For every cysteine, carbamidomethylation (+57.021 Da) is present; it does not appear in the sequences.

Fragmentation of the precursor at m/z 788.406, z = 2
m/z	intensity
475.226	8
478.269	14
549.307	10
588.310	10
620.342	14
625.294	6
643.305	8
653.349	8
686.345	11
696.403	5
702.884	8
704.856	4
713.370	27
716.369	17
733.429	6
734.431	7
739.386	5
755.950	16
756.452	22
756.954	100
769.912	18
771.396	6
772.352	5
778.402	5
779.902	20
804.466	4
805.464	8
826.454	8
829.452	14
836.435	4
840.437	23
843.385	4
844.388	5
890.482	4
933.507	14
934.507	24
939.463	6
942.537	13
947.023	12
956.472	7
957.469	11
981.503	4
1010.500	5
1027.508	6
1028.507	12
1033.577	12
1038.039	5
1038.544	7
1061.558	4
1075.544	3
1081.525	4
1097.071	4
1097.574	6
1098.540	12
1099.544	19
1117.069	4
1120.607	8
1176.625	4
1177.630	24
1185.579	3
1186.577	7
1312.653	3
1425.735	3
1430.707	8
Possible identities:
1. GDVQGSVEALAASLMK	secure, 99%
PTMs: none
Share of listed intensity explained: 20%
Cleavages seen: 8 of 15
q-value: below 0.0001
From protein: Translation initiation factor IF-2 (infB, P65133)
Protein positions: 513-528
Precursor neutral mass: 1574.797 Da
Order not fixed by the main ion series: G1-Q4, G5-V7, L14-K16
Peaks accounted for:
m/z 478.269: y4
m/z 549.307: y5
m/z 620.342: y6
m/z 625.294: b7-H2O
m/z 643.305: b7
m/z 733.429: y7
m/z 772.352: b8
m/z 779.902: precursor-NH3^2+
m/z 804.466: y8
m/z 843.385: b9
m/z 933.507: y9
m/z 956.472: b10
m/z 1027.508: b11
m/z 1081.525: b12-NH3
m/z 1098.540: b12
m/z 1176.625: y12
m/z 1185.579: b13

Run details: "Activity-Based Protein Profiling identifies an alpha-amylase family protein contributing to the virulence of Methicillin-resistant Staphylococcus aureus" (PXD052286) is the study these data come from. Species sampled: Staphylococcus aureus. Conditions of this sample: strain: USA300 JE2; material: cells; medium: tryptic soy agar with 100 mM MgCl2; time: 24 h growth; extract: streptavidin enrichment of probe-labelled proteins. Digestion enzyme: trypsin. Instrument: LTQ Orbitrap, CID.